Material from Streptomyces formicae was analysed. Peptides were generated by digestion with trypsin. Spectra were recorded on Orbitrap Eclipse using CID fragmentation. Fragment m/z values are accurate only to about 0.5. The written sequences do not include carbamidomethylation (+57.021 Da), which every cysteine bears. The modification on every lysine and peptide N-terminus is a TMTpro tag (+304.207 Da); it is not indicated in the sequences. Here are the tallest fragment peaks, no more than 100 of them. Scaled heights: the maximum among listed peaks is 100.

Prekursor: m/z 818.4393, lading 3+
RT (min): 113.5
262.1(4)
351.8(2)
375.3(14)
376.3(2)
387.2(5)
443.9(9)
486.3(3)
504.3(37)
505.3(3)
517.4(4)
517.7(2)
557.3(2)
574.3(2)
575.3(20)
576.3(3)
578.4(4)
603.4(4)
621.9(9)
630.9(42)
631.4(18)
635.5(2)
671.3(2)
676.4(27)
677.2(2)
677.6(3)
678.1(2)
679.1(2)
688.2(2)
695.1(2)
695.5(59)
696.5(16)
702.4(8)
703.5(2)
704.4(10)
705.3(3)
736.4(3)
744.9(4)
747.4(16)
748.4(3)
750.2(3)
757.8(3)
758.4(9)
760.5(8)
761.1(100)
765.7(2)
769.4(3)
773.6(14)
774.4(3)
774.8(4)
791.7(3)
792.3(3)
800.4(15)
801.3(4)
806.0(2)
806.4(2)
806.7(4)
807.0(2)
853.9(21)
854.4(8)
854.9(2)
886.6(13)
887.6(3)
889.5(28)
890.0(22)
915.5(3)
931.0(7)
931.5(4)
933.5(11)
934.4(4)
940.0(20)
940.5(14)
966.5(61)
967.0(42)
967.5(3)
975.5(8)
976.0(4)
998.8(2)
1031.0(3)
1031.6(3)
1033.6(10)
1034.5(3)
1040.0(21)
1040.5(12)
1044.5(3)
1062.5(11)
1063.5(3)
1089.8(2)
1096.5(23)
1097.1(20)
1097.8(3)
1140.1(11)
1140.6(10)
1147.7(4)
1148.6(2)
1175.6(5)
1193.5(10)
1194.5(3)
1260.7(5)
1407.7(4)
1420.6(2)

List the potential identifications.
GLGAVAIFNLMEDAATAEISR (99%)

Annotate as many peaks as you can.
  262.1 y2
  375.3 y3
  376.3 y3+i
  443.9 b7^2
  486.3 y4-H2O
  504.3 y4
  505.3 y4+i
  575.3 y5
  576.3 y5+i
  603.4 b4
  621.9 b10-H2O^2
  630.9 b10^2
  676.4 y6
  702.4 b5
  703.5 b5+i
  747.4 y7
  748.4 y7+i
  761.1 b12^2
  773.6 b6
  800.4 y8-H2O
  801.3 y8-H2O+i
  853.9 b14^2
  886.6 b7
  887.6 b7+i
  889.5 b15^2
  915.5 y9-H2O
  933.5 y9
  934.4 y9+i
  940.0 b16^2
  966.5 b17-H2O^2
  975.5 b17^2
  1033.6 b8
  1034.5 b8+i
  1040.0 b18^2
  1044.5 y10-H2O
  1062.5 y10
  1063.5 y10+i
  1096.5 b19^2
  1140.1 b20^2
  1147.7 b9
  1148.6 b9+i
  1175.6 y11-H2O
  1193.5 y11
  1194.5 y11+i
  1260.7 b10
  1420.6 y13